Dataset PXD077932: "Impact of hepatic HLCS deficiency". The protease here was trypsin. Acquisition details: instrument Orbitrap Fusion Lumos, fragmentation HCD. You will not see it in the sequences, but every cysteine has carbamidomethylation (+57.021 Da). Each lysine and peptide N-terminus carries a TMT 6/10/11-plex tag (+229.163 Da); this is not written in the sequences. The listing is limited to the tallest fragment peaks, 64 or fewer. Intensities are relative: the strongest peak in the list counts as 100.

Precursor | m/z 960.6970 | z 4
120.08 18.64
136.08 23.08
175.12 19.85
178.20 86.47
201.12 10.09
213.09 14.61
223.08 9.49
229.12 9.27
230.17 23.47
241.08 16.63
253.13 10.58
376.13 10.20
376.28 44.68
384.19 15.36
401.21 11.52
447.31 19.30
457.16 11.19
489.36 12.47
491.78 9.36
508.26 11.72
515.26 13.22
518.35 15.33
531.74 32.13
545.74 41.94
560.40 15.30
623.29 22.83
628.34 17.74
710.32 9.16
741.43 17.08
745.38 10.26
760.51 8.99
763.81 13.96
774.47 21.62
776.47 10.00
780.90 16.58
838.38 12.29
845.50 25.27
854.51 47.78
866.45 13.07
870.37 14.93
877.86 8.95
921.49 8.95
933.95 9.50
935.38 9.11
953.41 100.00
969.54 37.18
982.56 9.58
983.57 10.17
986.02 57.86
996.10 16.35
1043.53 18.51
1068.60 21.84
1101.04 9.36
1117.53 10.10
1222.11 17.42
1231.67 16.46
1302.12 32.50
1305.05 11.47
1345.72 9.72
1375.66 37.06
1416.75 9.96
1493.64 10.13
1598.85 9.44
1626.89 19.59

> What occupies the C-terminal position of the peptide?
R, that is, arginine.

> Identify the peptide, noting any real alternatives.
YDDSQDHFCELDDERSPAAQYVDLLLNPER
Conf.: 99%

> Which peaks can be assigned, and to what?
175.12 (y1); 401.21 (y3); 515.26 (y4); 628.34 (y5); 741.43 (y6); 854.51 (y7); 969.54 (y8); 1068.60 (y9); 1231.67 (y10); 1598.85 (y14); 921.49 (y16++); 986.02 (y17++); 1043.53 (y18++); 1101.04 (y19++); 1222.11 (y21++); 1302.12 (y22++); 1375.66 (y23++); 508.26 (b2); 623.29 (b3); 710.32 (b4); 838.38 (b5); 953.41 (b6); 545.74 (b7++); 763.81 (b10++); 877.86 (b12++); 935.38 (b13++); 1305.05 (b20++); 870.37 (b20+++); 1493.64 (b23++); 996.10 (b23+++); 384.19 (y3-NH3); 201.12 (LD-CO internal); 229.12 (LD internal); 120.08 (Imm-F); 136.08 (Imm-Y); 230.17 (intact tag)